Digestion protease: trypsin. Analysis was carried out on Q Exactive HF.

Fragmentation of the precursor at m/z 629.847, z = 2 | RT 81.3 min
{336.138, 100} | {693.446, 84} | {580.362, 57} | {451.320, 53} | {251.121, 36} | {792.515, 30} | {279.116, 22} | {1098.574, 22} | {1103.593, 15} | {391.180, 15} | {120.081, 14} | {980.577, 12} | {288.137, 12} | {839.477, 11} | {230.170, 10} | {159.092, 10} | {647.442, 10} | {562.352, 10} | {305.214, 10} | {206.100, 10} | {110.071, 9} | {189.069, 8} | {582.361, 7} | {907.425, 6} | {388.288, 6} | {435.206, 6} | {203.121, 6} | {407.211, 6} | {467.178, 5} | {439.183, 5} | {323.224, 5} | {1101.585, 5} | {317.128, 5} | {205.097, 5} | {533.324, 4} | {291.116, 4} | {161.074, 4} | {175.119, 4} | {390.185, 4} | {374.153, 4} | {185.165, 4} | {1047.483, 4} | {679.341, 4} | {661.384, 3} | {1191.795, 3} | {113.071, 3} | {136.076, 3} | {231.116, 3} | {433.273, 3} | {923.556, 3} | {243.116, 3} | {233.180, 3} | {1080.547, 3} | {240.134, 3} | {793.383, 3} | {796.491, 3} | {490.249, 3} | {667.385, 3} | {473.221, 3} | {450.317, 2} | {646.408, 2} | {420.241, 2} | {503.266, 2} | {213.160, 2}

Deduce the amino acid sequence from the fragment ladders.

With m/z 629.847 and charge 2+, the precursor has a neutral mass of 1257.679 Da.

Stepping through the y ions from the C-terminus, beginning from water plus a proton (19.018):
y1 451.320: +432.302 = K(+304.21)
y2 580.362: +129.042 = E
y3 693.446: +113.084 = L/I
y4 792.515: +99.069 = V
y5 923.556: +131.041 = M
y6 980.577: +57.021 = G
From the final y ion to the full peptide (MH+): 278.11 = possibly D + Y, or F + M (order not shown)

We read the b series from the N-terminus, starting from a proton (1.007):
b2 279.116: +278.109 = possibly D + Y, or F + M (order not shown)
b3 336.138: +57.022 = G
b4 467.178: +131.040 = M

These steps get as far as [278.109 Da]GMVLEK(+304.21), leaving the gaps open. Leu and Ile weigh the same, so both are written L.

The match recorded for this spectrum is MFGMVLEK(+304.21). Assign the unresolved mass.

The gap of 278.109 is MF, calculated 278.109.
The whole peptide comes to 1257.679 Da, against 1257.679 measured.

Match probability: 99%
Peak assignments:
336.138: b(3)
693.446: y(3)
580.362: y(2)
451.320: y(1)
251.121: a(2)
792.515: y(4)
279.116: b(2)
120.081: immonium F
980.577: y(6)
288.137: GMV internal
562.352: y(2)-H2O
305.214: cleaved tag
189.069: GM internal
435.206: FGMV internal
203.121: MV-CO internal
467.178: b(4)
439.183: a(4)
205.097: FG internal
161.074: GM-CO internal
185.165: VL-CO internal
231.116: MV internal
923.556: y(5)
213.160: VL internal